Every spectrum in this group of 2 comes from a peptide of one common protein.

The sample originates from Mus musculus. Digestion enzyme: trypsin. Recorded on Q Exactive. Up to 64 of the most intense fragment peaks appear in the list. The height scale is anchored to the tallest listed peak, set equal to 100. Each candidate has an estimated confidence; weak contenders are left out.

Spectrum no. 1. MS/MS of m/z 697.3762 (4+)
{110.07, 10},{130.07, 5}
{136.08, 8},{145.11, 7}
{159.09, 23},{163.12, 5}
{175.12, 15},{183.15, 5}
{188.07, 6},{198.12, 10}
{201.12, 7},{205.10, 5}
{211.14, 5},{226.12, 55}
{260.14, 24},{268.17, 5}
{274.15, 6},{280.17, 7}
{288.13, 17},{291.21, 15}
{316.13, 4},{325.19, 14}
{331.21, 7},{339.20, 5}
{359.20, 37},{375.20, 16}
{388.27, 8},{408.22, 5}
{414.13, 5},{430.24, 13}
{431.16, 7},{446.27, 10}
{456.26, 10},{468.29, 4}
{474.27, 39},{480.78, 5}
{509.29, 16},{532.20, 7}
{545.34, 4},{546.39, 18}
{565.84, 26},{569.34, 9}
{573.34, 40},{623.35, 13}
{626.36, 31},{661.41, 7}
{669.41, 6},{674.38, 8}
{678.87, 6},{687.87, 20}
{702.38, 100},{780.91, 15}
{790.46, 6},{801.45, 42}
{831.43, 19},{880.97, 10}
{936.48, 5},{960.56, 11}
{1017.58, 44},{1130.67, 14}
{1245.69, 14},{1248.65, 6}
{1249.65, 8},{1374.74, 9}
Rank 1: [+144.1021]-ETVVEVPQVTWEDIGGLEDVK[+144.1021]R, probability 99%
Annotated peaks: cleaved tag 145.11; immonium W 159.09; y1 175.12; int. PQ-CO 198.12; int. TV 201.12; int. PQ 226.12; int. TW-CO 260.14; b1 274.15; int. TW 288.13; int. WE 316.13; int. VPQ 325.19; y4^2 331.21; b2 375.20; int. WED 431.16; a3 446.27; b3-H2O 456.26; b3 474.27; y7^2 480.78; y8^2 509.29; int. TWED 532.20; a4 545.34; y3 546.39; y9^2 565.84; b4 573.34; y10^2 623.35; y4 661.41; a5 674.38; y11-H2O^2 678.87; y11^2 687.87; b5 702.38; y12^2 780.91; y5 790.46; b6 801.45; y13^2 831.43; y14^2 880.97; y15-NH3^2 936.48; y7 960.56; y8 1017.58; y9 1130.67; y10 1245.69; y21-NH3^2 1248.65; y11 1374.74

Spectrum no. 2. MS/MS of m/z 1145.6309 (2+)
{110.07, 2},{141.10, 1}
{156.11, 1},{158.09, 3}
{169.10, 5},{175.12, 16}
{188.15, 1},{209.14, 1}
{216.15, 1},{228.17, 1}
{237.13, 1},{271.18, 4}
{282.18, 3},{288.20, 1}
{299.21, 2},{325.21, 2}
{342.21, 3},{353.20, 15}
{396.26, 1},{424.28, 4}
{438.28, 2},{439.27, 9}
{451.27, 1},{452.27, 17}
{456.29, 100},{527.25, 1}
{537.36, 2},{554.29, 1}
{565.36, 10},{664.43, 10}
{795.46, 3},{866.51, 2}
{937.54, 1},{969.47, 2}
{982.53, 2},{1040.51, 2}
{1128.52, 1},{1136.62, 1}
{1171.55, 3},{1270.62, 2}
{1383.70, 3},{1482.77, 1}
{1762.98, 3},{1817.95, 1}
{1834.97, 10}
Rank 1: [+144.1021]-AHVIVMAATNRPNSIDPALR, probability 99%
Annotated peaks: immonium H 110.07; int. PA-CO 141.10; y1-NH3 158.09; int. PA 169.10; y1 175.12; a1 188.15; int. HV-CO 209.14; b1 216.15; int. HV 237.13; y2-NH3 271.18; int. PAL 282.18; y2 288.20; a2 325.21; y3-NH3 342.21; b2 353.20; a3 424.28; y4-H2O 438.28; y4-NH3 439.27; b3 452.27; y4 456.29; int. PNSID 527.25; a4 537.36; y5-NH3 554.29; b4 565.36; b5 664.43; b6 795.46; b7 866.51; b8 937.54; y9 982.53; prec-H2O^2 1136.62; b16-NH3 1817.95; b16 1834.97

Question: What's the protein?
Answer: Transitional endoplasmic reticulum ATPase (Vcp, Q01853).

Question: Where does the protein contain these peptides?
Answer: AHVIVMAATNRPNSIDPALR (339-358), ETVVEVPQVTWEDIGGLEDVKR (466-487).

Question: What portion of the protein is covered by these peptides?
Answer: 42 of 806 residues (5%).